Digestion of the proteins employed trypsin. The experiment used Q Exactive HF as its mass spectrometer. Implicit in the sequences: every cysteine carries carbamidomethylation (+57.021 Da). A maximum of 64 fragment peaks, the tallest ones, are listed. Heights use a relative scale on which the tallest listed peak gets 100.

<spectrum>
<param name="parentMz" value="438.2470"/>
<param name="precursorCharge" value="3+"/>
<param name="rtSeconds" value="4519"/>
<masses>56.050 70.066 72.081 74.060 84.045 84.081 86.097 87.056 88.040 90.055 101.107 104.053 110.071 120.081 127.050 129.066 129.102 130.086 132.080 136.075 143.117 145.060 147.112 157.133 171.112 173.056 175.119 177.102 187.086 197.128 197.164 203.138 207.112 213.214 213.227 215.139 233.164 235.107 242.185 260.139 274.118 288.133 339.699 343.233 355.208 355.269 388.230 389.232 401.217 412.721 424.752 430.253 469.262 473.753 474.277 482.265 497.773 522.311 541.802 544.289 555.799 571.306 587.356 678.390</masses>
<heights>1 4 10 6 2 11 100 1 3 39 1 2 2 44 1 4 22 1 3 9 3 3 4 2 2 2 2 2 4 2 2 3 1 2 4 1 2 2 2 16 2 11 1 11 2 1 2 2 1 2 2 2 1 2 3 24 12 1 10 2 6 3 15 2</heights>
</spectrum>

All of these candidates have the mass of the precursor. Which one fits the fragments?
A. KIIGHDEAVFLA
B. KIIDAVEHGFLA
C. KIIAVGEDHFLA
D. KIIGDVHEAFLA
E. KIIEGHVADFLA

Candidate E. Series b and y, matched ions: 6 for A, 7 for B, 6 for C, 6 for D and 10 for E.

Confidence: 99%
Fragment assignments:
72.081	imm V
84.045	imm E-H2O
84.081	imm K-NH3
86.097	imm L/I
88.040	imm D
90.055	y1
101.107	a1
110.071	imm H
120.081	imm F
143.117	int. VA-CO
171.112	int. VA
203.138	y2
242.185	b2
339.699	b6^2
355.269	b3
389.232	b7^2
424.752	b8^2
473.753	b9-NH3^2
482.265	b9^2
555.799	b10^2
678.390	b6